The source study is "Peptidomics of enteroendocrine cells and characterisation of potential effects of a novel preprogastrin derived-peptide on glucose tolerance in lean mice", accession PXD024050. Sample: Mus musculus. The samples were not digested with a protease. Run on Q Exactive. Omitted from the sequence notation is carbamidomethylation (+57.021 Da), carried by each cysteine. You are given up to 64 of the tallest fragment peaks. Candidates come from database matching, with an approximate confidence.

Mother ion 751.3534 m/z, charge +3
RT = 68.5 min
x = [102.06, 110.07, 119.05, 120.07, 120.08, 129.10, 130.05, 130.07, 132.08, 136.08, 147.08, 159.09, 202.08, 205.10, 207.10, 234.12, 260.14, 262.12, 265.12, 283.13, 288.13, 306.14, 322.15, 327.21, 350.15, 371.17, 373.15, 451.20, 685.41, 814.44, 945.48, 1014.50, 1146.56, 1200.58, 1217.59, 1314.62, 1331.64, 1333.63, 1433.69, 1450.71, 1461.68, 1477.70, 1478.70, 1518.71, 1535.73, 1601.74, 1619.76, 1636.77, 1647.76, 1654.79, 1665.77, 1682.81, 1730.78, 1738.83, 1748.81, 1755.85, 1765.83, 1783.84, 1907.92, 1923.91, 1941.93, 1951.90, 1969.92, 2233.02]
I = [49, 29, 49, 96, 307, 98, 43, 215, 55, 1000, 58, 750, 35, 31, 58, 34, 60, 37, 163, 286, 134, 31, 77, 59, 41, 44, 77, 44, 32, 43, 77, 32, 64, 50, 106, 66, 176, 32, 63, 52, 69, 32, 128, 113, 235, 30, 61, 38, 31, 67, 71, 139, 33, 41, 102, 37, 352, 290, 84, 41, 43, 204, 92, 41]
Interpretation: GLRTKEEMSNANFGFTWYT
Match confidence: 99%
Elemental formula: C101H146N26O31S
Calculated monoisotopic mass: 2251.0368 Da
Error: +0.7 ppm
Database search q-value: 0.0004
Protein match: NADH dehydrogenase [ubiquinone] 1 alpha subcomplex subunit 13 (Ndufa13, Q9ERS2)
Position in protein: 126-144
Measured neutral mass: 2251.038 Da
Order taken from the database: G1-R3, T4-E7, S9-N10, F15-T16
Peak annotations: 102.06: y(1)-H2O, 120.07: y(1), 120.08: imm. F, 136.08: imm. Y, 159.09: imm. W, 202.08: int. SN, 205.10: int. FG, 234.12: int. NF-CO, 260.14: int. TW-CO, 262.12: int. NF, 265.12: y(2)-H2O, 283.13: y(2), 288.13: int. TW, 306.14: int. GFT, 322.15: int. WY-CO, 327.21: b(3), 350.15: int. WY, 451.20: y(3)-H2O, 814.44: b(7), 945.48: b(8), 1014.50: b(9)-H2O, 1146.56: b(10), 1217.59: b(11), 1331.64: b(12), 1450.71: a(13), 1461.68: b(13)-NH3, 1478.70: b(13), 1518.71: b(14)-NH3, 1535.73: b(14), 1665.77: b(15)-NH3, 1755.85: a(16), 1765.83: b(16)-H2O, 1783.84: b(16), 1941.93: a(17), 1951.90: b(17)-H2O, 1969.92: b(17)